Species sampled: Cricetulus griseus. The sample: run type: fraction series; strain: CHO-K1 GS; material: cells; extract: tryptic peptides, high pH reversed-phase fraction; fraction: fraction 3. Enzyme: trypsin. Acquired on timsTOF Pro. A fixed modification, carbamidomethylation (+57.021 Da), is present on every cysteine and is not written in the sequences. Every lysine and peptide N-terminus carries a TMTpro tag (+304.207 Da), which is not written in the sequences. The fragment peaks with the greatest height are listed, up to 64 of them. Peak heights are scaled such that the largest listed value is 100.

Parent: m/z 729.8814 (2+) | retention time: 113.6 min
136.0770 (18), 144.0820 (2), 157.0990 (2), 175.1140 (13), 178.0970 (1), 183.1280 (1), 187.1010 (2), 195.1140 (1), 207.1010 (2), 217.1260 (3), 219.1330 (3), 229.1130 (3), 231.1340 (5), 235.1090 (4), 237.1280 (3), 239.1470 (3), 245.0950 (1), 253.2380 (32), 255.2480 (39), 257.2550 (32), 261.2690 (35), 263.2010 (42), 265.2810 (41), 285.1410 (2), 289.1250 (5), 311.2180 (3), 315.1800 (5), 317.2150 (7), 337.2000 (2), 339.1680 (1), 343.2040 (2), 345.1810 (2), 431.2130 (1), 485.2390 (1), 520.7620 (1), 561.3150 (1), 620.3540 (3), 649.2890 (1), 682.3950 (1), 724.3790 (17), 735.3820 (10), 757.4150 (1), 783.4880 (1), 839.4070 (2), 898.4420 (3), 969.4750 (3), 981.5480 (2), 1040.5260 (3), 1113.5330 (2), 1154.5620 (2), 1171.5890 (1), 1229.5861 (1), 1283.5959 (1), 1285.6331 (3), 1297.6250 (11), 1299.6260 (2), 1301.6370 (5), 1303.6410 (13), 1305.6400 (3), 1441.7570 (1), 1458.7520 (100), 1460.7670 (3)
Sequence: SVEDYAAMLR
Confidence: 80%
Identified fragments:
136.0770 → imm. Y
561.3150 → y(5)
620.3540 → b(3)
724.3790 → y(6)
735.3820 → b(4)
839.4070 → y(7)
898.4420 → b(5)
969.4750 → b(6)
1040.5260 → b(7)
1458.7520 → prec